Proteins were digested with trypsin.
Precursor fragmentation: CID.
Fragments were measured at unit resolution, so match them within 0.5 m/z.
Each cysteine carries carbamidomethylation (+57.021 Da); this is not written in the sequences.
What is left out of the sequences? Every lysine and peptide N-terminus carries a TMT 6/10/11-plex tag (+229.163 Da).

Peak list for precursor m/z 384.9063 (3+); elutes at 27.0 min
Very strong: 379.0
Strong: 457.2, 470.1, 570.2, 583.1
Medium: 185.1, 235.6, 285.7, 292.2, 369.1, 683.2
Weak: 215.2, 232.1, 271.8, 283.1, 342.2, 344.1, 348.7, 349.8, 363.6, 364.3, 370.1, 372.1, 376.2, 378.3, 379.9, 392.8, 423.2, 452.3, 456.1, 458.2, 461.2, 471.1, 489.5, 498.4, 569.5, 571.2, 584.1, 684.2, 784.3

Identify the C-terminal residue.
Arginine (R)

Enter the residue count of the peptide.
8 amino acid residues.

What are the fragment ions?
- p-H2O 3+, 379.0
- b2, 457.2
- y4, 470.1
- b3, 570.2
- y5, 583.1
- y3, 369.1
- y4 2+, 235.6
- b4, 683.2
- y5 2+, 292.2
- b3 2+, 285.7
- y3 2+, 185.1
- y2, 232.1
- y4 isotope, 471.1
- b5 2+, 392.8
- y5 isotope, 584.1
- b2 isotope, 458.2
- b3 isotope, 571.2
- b4 2+, 342.2
- y3 isotope, 370.1
- b6 2+, 461.2
- b5, 784.3
- b1, 344.1
- b4 isotope, 684.2
- y6 2+, 348.7

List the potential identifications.
NILLTHGR - 0.99

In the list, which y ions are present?
y2, y3, y4, y5 and y6.

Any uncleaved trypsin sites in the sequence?
It has none.